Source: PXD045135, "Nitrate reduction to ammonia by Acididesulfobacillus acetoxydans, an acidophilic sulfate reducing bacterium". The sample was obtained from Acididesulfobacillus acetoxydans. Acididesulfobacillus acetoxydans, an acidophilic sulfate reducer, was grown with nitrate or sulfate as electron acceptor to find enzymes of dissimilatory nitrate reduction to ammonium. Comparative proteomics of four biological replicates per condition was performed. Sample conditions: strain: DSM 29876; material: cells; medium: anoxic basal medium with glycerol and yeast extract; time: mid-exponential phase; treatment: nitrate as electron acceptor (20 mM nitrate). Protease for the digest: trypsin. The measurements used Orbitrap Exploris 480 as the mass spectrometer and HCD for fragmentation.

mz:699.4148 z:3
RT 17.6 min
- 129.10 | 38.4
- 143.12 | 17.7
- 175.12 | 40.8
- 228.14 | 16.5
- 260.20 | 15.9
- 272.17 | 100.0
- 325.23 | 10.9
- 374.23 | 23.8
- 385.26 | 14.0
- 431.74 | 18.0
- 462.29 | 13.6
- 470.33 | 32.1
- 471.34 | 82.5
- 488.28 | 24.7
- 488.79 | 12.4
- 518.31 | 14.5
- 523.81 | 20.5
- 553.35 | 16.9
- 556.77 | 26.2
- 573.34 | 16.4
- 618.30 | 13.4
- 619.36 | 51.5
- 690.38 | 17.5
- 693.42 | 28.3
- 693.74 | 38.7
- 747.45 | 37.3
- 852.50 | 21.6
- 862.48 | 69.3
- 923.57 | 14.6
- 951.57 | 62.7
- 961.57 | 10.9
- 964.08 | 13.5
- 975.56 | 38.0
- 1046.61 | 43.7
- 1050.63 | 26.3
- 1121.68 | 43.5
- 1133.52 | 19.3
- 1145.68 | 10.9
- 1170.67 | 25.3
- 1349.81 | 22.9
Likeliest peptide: GIVLREPSVVAIDKTTNKR (almost certain, 99%)
Modifications: none; Chemical formula: C91H162N28O28; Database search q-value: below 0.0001; Protein: Cell shape-determining protein MreB (mreB, A0A8S0W6C3); Position in protein: 44-62; Species: Acididesulfobacillus acetoxydans; Order not fixed by the main ion series: G1-S8, T16-K18
Ions assigned: 175.12 y1 | 518.31 y4 | 619.36 y5 | 747.45 y6 | 374.23 y6(2+) | 862.48 y7 | 431.74 y7(2+) | 975.56 y8 | 488.28 y8(2+) | 1046.61 y9 | 523.81 y9(2+) | 1145.68 y10 | 573.34 y10(2+) | 852.50 b8 | 951.57 b9 | 1050.63 b10 | 1121.68 b11 | 1349.81 b13 | 961.57 b18(2+) | 143.12 a2 | 693.42 p-H2O(3+) | 693.74 p-NH3(3+)